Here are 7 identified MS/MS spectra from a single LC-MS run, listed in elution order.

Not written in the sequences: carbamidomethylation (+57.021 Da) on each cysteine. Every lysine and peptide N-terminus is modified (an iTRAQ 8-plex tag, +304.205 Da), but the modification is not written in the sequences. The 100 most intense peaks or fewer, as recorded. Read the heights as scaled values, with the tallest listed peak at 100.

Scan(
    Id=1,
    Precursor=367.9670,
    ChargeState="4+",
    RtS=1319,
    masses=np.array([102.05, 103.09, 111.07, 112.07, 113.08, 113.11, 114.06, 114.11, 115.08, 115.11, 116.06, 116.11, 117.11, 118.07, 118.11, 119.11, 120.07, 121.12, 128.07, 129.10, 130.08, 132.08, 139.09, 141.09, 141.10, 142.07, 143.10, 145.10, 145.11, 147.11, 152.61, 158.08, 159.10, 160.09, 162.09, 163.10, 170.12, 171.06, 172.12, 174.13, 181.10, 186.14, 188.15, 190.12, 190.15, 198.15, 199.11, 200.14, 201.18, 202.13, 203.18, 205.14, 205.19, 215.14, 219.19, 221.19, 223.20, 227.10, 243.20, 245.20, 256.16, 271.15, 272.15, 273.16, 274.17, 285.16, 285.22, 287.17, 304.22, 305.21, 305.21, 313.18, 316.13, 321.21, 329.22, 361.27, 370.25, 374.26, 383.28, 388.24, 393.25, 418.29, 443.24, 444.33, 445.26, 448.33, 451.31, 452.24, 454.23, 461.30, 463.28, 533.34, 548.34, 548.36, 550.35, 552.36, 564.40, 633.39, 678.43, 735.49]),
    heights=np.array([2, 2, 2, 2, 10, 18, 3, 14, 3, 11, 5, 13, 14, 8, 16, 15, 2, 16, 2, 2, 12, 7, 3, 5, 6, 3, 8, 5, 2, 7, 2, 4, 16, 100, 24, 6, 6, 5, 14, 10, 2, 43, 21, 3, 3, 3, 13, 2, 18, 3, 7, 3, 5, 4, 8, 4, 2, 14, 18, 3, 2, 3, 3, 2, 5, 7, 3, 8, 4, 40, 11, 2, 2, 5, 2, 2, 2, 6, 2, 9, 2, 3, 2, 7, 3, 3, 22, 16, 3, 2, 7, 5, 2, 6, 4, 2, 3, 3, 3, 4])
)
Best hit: M[Oxidation]PEINIK - 90%
Backbone bonds with an ion: 4 of 6
Observed mass: 1467.839 Da
Residues the ladder does not order: P2-I4
Peaks accounted for: 113.11: tag reporter | 114.11: tag reporter | 115.11: tag reporter | 116.11: tag reporter | 117.11: tag reporter | 118.11: tag reporter | 119.11: tag reporter | 121.12: tag reporter | 305.21: whole tag | 451.31: y1 | 452.24: b1 | 564.40: y2 | 678.43: y3

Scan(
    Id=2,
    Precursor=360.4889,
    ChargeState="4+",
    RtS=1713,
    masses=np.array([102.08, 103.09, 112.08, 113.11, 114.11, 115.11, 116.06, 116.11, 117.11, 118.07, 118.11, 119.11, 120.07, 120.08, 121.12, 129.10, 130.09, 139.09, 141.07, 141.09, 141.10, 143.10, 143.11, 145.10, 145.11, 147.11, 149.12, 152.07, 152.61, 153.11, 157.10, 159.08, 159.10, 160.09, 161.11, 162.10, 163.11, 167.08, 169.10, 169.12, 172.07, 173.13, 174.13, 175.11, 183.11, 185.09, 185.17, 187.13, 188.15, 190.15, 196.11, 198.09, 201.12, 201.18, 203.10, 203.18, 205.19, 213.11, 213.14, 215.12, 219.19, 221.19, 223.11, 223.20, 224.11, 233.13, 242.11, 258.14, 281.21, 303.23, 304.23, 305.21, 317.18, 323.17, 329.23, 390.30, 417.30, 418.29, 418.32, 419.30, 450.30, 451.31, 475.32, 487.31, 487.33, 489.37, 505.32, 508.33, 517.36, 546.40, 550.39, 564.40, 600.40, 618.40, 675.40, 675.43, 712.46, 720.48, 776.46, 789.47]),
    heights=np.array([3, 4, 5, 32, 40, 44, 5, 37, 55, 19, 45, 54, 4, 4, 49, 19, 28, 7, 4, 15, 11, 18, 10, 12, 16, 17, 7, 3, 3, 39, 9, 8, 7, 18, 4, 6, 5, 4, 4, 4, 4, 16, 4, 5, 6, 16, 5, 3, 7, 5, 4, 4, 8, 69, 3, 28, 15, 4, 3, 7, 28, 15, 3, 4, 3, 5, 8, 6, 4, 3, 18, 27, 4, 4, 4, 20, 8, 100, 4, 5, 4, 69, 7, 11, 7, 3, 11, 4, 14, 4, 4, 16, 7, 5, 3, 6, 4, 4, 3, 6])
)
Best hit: LVTTGVLK - 98%
Backbone bonds with an ion: 6 of 7
Observed mass: 1437.926 Da
Residues the ladder does not order: G5-V6
Peaks accounted for: 113.11: tag reporter | 114.11: tag reporter | 115.11: tag reporter | 116.11: tag reporter | 117.11: tag reporter | 118.11: tag reporter | 119.11: tag reporter | 121.12: tag reporter | 258.14: internal TGV | 305.21: whole tag | 390.30: a1 | 418.29: b1 | 419.30: b1 isotope | 451.31: y1 | 517.36: b2 | 564.40: y2 | 600.40: b3-H2O | 618.40: b3 | 720.48: y4

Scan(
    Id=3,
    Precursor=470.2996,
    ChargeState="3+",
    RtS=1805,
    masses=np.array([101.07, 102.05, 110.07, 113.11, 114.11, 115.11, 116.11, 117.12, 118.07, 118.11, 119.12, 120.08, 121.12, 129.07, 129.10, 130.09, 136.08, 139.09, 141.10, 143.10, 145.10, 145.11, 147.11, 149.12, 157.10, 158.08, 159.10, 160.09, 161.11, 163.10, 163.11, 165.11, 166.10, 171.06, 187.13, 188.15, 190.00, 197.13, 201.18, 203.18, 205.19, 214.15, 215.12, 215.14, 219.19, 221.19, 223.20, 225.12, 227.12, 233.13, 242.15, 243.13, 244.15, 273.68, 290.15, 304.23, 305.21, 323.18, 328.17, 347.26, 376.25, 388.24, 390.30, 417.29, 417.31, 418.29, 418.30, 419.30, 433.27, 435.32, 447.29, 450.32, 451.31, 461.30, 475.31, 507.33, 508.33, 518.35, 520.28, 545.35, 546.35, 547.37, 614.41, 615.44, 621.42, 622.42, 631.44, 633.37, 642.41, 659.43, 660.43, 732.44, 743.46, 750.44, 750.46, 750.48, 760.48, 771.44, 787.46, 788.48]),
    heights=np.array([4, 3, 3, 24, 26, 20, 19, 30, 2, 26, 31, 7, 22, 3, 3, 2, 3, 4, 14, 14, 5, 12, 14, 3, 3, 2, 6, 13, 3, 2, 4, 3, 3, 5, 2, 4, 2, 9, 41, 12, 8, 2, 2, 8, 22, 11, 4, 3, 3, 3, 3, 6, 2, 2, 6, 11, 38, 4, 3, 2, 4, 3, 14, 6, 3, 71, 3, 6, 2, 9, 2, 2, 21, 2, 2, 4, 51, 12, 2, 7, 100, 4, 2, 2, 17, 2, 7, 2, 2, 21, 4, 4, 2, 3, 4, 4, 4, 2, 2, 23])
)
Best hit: LQIELGK - 90%
Backbone bonds with an ion: 6 of 6
Observed mass: 1407.877 Da
Residues the ladder does not order: none
Peaks accounted for: 101.07: imm Q | 102.05: imm E | 113.11: tag reporter | 114.11: tag reporter | 115.11: tag reporter | 116.11: tag reporter | 117.12: tag reporter | 118.11: tag reporter | 119.12: tag reporter | 121.12: tag reporter | 214.15: internal QI-CO | 242.15: internal QI | 305.21: whole tag | 390.30: a1 | 418.29: b1 | 419.30: b1 isotope | 451.31: y1 | 508.33: y2 | 518.35: a2 | 546.35: b2 | 621.42: y3 | 622.42: y3 isotope | 631.44: a3 | 642.41: b3-NH3 | 659.43: b3 | 660.43: b3 isotope | 732.44: y4-H2O | 750.46: y4 | 760.48: a4 | 771.44: b4-NH3 | 788.48: b4

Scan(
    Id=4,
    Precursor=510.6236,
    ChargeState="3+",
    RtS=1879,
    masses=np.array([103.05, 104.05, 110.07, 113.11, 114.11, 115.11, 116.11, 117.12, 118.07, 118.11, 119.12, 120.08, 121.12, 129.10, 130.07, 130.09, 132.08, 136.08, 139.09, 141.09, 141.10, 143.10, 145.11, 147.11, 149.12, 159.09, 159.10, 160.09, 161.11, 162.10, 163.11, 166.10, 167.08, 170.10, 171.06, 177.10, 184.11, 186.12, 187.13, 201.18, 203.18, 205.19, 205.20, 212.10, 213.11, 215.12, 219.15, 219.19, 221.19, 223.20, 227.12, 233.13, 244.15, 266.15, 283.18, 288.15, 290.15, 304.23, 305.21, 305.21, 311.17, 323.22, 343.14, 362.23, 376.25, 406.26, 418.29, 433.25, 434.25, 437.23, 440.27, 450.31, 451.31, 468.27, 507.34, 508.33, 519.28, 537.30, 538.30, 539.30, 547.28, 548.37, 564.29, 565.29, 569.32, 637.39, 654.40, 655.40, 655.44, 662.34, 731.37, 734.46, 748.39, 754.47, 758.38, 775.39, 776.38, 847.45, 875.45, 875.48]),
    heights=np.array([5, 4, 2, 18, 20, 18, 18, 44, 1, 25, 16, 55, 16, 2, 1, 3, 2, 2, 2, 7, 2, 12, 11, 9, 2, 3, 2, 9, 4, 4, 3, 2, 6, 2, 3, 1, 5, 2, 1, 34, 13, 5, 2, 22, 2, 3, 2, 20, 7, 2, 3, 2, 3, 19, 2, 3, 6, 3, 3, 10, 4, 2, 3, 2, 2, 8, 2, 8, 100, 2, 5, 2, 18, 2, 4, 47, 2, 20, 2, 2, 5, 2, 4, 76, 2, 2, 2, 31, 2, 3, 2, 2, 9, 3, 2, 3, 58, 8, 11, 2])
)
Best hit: EMPNVFGK - 99%
Backbone bonds with an ion: 7 of 7
Observed mass: 1528.849 Da
Residues the ladder does not order: none
Peaks accounted for: 104.05: imm M | 113.11: tag reporter | 114.11: tag reporter | 115.11: tag reporter | 116.11: tag reporter | 117.12: tag reporter | 118.11: tag reporter | 119.12: tag reporter | 121.12: tag reporter | 212.10: internal PN | 305.21: whole tag | 311.17: internal PNV | 343.14: internal MPN | 406.26: a1 | 434.25: b1 | 451.31: y1 | 508.33: y2 | 537.30: a2 | 538.30: a2 isotope | 547.28: b2-H2O | 565.29: b2 | 637.39: y3-H2O | 655.40: y3 | 662.34: b3 | 748.39: a4 | 754.47: y4 | 758.38: b4-H2O | 776.38: b4 | 847.45: a5 | 875.45: b5

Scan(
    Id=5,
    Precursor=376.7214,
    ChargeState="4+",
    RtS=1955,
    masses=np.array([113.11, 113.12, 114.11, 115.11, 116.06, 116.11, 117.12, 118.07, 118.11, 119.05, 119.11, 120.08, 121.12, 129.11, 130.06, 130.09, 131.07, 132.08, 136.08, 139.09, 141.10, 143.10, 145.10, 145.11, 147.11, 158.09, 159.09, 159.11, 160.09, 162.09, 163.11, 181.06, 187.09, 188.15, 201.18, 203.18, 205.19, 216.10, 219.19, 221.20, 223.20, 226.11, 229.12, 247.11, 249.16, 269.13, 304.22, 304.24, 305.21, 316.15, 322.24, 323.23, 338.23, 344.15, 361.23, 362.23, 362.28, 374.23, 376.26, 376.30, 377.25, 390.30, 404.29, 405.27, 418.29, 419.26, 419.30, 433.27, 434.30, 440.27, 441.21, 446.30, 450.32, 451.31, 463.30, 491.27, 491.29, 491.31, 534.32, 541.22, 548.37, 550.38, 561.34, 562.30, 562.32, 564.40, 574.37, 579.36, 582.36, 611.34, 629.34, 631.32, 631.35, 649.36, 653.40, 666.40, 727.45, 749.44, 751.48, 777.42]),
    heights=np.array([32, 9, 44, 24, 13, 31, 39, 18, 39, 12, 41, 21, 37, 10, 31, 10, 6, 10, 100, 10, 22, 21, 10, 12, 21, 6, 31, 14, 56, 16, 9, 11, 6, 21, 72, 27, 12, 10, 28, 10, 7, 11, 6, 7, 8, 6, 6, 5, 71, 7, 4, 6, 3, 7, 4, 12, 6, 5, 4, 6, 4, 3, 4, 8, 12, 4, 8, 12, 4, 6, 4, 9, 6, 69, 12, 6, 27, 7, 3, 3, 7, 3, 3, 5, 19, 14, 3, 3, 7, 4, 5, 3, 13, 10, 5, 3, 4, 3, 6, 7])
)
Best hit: WASQYLK - 99%
Backbone bonds with an ion: 6 of 6
Observed mass: 1502.856 Da
Residues the ladder does not order: none
Peaks accounted for: 113.11: tag reporter | 113.12: tag reporter | 114.11: tag reporter | 115.11: tag reporter | 116.11: tag reporter | 117.12: tag reporter | 118.11: tag reporter | 119.11: tag reporter | 121.12: tag reporter | 136.08: imm Y | 159.09: imm W | 305.21: whole tag | 451.31: y1 | 463.30: a1 | 491.29: b1 | 534.32: a2 | 562.32: b2 | 564.40: y2 | 631.35: b3-H2O | 649.36: b3 | 727.45: y3 | 777.42: b4

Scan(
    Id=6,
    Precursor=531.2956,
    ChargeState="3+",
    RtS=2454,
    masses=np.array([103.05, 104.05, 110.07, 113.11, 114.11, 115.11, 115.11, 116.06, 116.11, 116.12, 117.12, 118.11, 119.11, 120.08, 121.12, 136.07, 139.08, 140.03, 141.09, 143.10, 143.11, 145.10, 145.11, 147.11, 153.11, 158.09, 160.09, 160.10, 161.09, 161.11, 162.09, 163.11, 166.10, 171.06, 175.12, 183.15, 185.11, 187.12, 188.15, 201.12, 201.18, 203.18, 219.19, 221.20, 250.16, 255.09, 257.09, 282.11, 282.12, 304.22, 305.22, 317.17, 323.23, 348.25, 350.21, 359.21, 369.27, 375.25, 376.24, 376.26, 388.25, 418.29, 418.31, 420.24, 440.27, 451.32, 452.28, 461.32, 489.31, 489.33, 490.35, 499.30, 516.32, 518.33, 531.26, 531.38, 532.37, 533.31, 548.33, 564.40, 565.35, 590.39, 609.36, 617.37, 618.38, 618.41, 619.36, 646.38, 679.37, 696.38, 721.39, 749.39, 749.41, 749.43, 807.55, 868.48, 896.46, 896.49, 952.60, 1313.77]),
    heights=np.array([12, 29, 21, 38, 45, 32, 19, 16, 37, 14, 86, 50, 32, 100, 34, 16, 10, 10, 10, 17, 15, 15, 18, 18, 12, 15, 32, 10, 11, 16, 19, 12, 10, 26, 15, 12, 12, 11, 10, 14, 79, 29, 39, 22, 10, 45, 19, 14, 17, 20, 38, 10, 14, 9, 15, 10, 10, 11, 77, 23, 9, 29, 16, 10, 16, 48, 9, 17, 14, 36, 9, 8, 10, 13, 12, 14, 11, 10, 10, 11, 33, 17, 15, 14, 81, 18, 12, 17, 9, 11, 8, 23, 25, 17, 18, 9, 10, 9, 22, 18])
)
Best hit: AIEMFMNK - 99%
Backbone bonds with an ion: 7 of 7
Observed mass: 1590.865 Da
Residues the ladder does not order: none
Peaks accounted for: 104.05: imm M | 113.11: tag reporter | 114.11: tag reporter | 115.11: tag reporter | 115.11: tag reporter | 116.11: tag reporter | 116.12: tag reporter | 117.12: tag reporter | 118.11: tag reporter | 119.11: tag reporter | 121.12: tag reporter | 348.25: a1 | 376.24: b1 | 451.32: y1 | 489.33: b2 | 548.33: y2-NH3 | 565.35: y2 | 590.39: a3 | 618.38: b3 | 679.37: y3-NH3 | 696.38: y3 | 749.41: b4 | 868.48: a5 | 896.49: b5

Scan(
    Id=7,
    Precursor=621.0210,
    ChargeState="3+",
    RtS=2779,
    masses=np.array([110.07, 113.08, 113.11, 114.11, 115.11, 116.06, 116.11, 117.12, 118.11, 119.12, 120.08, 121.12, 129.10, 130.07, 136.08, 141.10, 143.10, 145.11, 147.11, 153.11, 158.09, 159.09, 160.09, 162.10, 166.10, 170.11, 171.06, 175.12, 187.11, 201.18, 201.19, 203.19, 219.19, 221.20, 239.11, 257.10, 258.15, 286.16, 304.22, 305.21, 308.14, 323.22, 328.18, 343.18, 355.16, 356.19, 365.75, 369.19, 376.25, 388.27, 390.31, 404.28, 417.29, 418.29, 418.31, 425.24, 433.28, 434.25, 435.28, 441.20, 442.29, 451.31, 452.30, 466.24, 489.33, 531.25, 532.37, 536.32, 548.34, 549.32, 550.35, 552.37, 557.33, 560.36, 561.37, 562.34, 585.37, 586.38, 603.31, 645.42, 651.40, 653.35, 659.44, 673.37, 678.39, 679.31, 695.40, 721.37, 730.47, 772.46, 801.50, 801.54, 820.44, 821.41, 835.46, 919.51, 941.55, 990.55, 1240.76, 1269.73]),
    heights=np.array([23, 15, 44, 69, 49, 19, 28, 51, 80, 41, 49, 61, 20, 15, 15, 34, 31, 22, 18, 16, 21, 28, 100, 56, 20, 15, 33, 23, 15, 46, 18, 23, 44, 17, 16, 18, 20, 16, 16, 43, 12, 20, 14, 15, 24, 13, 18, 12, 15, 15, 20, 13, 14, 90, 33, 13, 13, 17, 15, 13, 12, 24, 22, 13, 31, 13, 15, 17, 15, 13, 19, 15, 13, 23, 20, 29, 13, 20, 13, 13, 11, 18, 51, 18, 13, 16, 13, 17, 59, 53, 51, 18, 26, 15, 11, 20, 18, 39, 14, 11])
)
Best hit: LPAADVAVFHTFLR - 99%
Backbone bonds with an ion: 10 of 13
Observed mass: 1860.041 Da
Residues the ladder does not order: P2-A3, A4-D5, F12-L13
Peaks accounted for: 110.07: imm H | 113.11: tag reporter | 114.11: tag reporter | 115.11: tag reporter | 116.11: tag reporter | 117.12: tag reporter | 118.11: tag reporter | 119.12: tag reporter | 158.09: y1-NH3 | 175.12: y1 | 305.21: whole tag | 328.18: y5-H2O++ | 390.31: a1 | 418.29: b1 | 435.28: y3 | 536.32: y4 | 586.38: b3 | 673.37: y5 | 772.46: b5 | 820.44: y6 | 919.51: y7 | 990.55: y8

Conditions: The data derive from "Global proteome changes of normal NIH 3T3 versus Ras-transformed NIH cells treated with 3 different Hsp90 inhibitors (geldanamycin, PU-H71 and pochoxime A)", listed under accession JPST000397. Taxon: Mus musculus. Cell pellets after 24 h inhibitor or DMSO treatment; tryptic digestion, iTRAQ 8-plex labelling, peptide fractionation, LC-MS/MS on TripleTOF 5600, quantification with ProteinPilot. Conditions of this sample: material: cultured fibroblast cells; time: 24 h treatment; medium: DMEM with 10% fetal bovine serum; mixed in run: normal NIH-3T3 and Ras-transformed NIH-3T3 cells treated with vehicle (DMSO), geldanamycin, PU-H71 or pochoxime A. The enzyme used for digestion was trypsin. The instrument used was TripleTOF 5600.